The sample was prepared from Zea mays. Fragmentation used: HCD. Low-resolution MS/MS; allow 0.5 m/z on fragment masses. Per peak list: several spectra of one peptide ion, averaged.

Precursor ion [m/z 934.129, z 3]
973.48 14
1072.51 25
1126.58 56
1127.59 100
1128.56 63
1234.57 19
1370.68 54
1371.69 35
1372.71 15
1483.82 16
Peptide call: ILATQGTC[+57.0215]QVPFSYTQEDILTTGEK - 0.60
Assignments:
1072.51 b10+
1234.57 y11+
973.48 b9+